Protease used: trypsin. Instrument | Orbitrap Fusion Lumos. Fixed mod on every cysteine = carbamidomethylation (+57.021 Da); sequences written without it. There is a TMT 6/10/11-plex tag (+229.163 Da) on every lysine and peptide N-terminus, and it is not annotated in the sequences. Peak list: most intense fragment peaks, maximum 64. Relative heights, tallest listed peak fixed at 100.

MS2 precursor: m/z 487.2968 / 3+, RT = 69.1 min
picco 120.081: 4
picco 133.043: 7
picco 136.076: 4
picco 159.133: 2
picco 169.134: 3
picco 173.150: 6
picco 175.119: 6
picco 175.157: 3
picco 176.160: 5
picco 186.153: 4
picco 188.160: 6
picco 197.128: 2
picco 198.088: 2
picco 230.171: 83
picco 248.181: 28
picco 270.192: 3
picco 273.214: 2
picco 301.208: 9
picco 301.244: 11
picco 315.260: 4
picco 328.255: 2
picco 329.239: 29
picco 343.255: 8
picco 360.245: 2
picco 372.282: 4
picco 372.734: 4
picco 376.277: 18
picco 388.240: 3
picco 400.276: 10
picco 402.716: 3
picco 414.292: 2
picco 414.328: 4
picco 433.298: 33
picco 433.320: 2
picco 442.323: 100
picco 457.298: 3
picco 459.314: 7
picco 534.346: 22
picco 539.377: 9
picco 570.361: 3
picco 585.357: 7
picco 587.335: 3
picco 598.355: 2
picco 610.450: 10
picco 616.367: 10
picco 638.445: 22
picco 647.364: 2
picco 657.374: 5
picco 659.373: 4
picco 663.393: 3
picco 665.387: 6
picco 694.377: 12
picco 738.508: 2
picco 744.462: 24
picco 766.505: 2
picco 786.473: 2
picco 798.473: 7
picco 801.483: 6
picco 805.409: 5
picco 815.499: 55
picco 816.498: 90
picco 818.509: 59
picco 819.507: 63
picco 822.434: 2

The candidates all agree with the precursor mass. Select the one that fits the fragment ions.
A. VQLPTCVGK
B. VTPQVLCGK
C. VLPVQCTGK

VLPVQCTGK (C). Count the b and y ions that match: 4 for A, 3 for B and 10 for C.

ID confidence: 99%
Assigned peaks: 133.043 (imm. C(cam)), 230.171 (tag ion), 301.244 (a1), 329.239 (b1), 376.277 (y1), 402.716 (y5-H2O 2+), 414.328 (a2), 433.298 (y2), 442.323 (b2), 534.346 (y3), 539.377 (b3), 610.450 (a4), 638.445 (b4), 694.377 (y4), 738.508 (a5), 766.505 (b5), 805.409 (y5-NH3), 822.434 (y5)